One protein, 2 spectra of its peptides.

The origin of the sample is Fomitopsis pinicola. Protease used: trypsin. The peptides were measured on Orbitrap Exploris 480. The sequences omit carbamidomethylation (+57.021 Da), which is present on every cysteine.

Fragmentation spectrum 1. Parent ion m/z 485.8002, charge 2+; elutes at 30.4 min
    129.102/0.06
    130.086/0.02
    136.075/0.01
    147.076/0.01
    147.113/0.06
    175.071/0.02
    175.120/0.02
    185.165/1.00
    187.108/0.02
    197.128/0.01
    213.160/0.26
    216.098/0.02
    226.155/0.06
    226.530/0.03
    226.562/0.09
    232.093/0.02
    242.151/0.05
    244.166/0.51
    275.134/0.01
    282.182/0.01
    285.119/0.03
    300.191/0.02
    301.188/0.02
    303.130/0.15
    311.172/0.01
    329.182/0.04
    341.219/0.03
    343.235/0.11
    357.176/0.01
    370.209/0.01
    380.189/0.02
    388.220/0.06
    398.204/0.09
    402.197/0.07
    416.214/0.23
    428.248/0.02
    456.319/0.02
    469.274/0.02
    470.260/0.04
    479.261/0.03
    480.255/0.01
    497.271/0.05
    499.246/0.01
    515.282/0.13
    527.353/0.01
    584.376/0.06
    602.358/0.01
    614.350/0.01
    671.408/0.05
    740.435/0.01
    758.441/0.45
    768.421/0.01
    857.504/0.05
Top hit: LVSSGAIVPK
How sure: high
Ions assigned: 129.102 [y1-H2O], 130.086 [y1-NH3], 147.076 [int(SS-CO)], 147.113 [y1], 175.071 [int(SS)], 185.165 [a2], 187.108 [int(VS)], 197.128 [int(VP)], 213.160 [b2], 216.098 [int(SGA)], 226.155 [y2-H2O], 232.093 [int(SSG)], 242.151 [int(GAI)], 244.166 [y2], 282.182 [b3-H2O], 300.191 [b3], 303.130 [int(SSGA)], 329.182 [int(SGAI)], 341.219 [int(GAIV)], 343.235 [y3], 456.319 [y4], 497.271 [b6-H2O], 515.282 [b6], 527.353 [y5], 584.376 [y6], 671.408 [y7], 740.435 [y8-H2O], 758.441 [y8], 857.504 [y9]

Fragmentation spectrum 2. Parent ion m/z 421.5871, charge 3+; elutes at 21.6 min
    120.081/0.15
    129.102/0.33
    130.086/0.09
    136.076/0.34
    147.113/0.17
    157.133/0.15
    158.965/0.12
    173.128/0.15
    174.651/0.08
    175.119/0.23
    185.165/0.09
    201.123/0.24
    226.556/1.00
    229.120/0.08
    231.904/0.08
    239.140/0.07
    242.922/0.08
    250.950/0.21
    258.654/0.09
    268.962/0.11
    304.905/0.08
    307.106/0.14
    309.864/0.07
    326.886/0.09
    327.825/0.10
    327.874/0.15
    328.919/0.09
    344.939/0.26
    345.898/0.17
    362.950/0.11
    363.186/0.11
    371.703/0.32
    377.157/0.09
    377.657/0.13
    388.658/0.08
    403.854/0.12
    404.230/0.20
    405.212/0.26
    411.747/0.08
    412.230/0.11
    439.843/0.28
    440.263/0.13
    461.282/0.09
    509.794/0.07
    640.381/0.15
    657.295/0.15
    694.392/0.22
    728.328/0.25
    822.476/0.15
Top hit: VELVKEYVRK
How sure: high
Ions assigned: 129.102 [y1-H2O], 130.086 [y1-NH3], 136.076 [imm. Y], 147.113 [y1], 201.123 [a2], 229.120 [b2], 411.747 [y6++], 461.282 [y7++], 694.392 [y5], 822.476 [y6]

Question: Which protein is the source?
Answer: ATP citrate synthase (FOMPIDRAFT_1136654, S8F2S2, Fomitopsis schrenkii).

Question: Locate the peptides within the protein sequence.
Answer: LVSSGAIVPK (457-466), VELVKEYVRK (640-649).

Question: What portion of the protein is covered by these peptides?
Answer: Coverage: 20 of 761 residues, 3%.